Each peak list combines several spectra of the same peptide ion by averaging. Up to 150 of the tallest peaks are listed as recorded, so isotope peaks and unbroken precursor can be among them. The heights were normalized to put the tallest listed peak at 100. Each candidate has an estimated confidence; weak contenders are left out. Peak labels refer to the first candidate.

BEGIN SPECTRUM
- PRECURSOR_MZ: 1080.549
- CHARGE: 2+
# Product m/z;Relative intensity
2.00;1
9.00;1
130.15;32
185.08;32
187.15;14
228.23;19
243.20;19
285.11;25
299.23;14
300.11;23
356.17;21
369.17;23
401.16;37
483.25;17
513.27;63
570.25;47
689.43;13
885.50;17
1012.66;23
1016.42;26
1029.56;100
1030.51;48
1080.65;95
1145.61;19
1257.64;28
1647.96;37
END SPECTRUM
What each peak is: 1029.56 y9, 1257.64 y11 +LD, 1647.96 y14 +GWF, 513.27 b4, 570.25 b5 +G, 1016.42 b8 +WFL, 130.15 y1-NH3, 689.43 y6-NH3, 1012.66 y9-NH3, 885.50 b7-H2O, 1030.51 y9 13C
Suggested sequence: DFHIGWFLDPLINGQYPK
Est. probability: 90%
Molecular formula: C105H146N24O26; Calculated monoisotopic mass: 2159.0840 Da; Residues the ladder does not order: D1-I4, W6-F7, P10-K18

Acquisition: The specimen is from Zea mays. Which fragmentation method? HCD. Fragment tolerance: 0.5 m/z.